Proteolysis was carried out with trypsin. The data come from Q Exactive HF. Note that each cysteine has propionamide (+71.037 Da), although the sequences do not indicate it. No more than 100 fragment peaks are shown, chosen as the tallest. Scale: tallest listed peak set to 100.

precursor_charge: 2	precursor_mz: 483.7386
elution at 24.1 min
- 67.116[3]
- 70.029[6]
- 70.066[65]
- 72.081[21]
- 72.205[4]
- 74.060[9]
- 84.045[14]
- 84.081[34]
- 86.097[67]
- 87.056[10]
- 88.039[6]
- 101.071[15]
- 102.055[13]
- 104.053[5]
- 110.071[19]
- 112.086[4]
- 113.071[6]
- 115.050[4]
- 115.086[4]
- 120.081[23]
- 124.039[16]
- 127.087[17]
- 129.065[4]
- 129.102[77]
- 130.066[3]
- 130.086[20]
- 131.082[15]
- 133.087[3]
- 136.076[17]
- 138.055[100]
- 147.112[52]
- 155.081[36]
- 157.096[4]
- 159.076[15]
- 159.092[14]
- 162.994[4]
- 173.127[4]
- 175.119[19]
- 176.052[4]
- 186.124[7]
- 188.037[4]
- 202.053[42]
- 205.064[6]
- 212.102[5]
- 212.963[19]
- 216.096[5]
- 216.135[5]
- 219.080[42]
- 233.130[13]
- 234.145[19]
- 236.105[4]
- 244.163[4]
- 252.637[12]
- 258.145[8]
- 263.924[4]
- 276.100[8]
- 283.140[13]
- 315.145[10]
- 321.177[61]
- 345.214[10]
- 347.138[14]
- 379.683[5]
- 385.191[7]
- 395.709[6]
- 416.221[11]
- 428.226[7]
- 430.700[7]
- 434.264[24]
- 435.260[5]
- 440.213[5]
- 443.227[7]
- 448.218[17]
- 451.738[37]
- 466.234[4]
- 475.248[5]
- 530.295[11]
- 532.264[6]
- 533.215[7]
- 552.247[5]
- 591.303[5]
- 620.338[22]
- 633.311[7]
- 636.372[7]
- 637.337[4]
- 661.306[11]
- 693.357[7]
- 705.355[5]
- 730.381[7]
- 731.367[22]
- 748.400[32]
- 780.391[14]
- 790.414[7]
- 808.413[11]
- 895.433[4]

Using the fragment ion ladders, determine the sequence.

The precursor, m/z 483.7386 with charge state 2+, has neutral mass 965.463 Da.

Beginning at water plus a proton (19.018), read the y ions from the C-terminus:
y1 147.112: +128.094 = K
y2 234.145: +87.033 = S
y3 321.177: +87.032 = S
y4 434.264: +113.087 = L/I
y5 620.338: +186.074 = W
y6 748.400: +128.062 = Q
y7 895.433: +147.033 = M(+15.99)
Delta (MH+ - last y): 71.04 = A

The b ions, taken from the N-terminus, build up from a proton (1.007):
b2 219.080: +218.073 = a gap consistent with A + M(+15.99), or M + S
b3 347.138: +128.058 = Q
b4 533.215: +186.077 = W

The spectrum is assigned to AM[+15.9949]QWISSK, calculated mass 965.464 Da. The steps do not tell L from I, so the letters chosen there are not shown by the ladders.

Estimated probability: 0.99
Peak labels:
| m/z | ion |
|---|---|
| 84.045 | immonium Q-NH3 |
| 84.081 | immonium K-NH3 |
| 86.097 | immonium L/I |
| 101.071 | immonium Q |
| 104.053 | immonium M |
| 129.102 | y1-H2O |
| 130.086 | y1-NH3 |
| 147.112 | y1 |
| 155.081 | b2-CH4SO |
| 159.092 | immonium W |
| 216.135 | y2-H2O |
| 219.080 | b2 |
| 234.145 | y2 |
| 283.140 | b3-CH4SO |
| 321.177 | y3 |
| 347.138 | b3 |
| 416.221 | y7-CH4SO²⁺ |
| 428.226 | internal QWI |
| 434.264 | y4 |
| 448.218 | y7²⁺ |
| 451.738 | p-CH4SO²⁺ |
| 533.215 | b4 |
| 620.338 | y5 |
| 730.381 | y6-H2O |
| 731.367 | y6-NH3 |
| 748.400 | y6 |
| 895.433 | y7 |
Likely interfering peptide: GGNRFEPYANPTK, 3+, precursor 484.24. Ions: b2 115.050, y3 345.214, b4 385.191, y5 530.295, b5 532.264, b6 661.306, y6 693.357, y7 790.414